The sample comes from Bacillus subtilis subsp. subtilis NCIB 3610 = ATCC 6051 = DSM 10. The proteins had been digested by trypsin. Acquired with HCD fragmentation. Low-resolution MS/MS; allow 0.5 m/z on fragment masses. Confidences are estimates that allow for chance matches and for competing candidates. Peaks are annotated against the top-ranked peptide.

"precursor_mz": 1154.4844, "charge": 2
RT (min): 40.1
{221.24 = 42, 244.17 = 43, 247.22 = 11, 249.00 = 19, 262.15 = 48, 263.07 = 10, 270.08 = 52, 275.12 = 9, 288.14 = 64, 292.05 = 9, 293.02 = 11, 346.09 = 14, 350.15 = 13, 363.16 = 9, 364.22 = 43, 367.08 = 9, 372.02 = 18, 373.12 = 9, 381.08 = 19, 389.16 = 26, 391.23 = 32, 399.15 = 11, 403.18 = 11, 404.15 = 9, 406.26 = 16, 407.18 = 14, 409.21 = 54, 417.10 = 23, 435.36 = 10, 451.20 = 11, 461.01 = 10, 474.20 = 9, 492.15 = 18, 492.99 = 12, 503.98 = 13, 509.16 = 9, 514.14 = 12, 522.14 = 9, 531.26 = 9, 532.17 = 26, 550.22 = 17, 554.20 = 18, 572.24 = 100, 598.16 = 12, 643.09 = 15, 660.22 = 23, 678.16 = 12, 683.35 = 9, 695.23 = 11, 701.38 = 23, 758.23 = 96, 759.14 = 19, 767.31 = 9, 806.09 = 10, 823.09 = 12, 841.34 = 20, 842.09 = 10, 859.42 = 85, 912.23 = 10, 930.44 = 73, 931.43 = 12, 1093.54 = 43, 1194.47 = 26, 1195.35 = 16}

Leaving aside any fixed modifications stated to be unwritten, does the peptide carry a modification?
No.

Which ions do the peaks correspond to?
y2-H2O = 244.17; y2 = 262.15; b3-H2O = 270.08; b3 = 288.14; y3-H2O = 391.23; y3 = 409.21; b4-H2O = 417.10; a5 = 522.14; b5-H2O = 532.17; b5 = 550.22; y4 = 572.24; b6-H2O = 660.22; b6 = 678.16; y5-H2O = 683.35; y5 = 701.38; y6 = 758.23; y6 isotope = 759.14; b7 = 841.34; y7 = 859.42; y8 = 930.44; y8 isotope = 931.43; y9 = 1093.54; y10 = 1194.47; y10 isotope = 1195.35

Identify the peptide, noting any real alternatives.
GETFDQYEGSTYATGEYFDK
Match confidence: 99%

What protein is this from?
Ribonucleoside-diphosphate reductase subunit alpha (nrdE, P50620), residues 511 to 530.

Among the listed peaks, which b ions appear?
b3, b5, b6 and b7.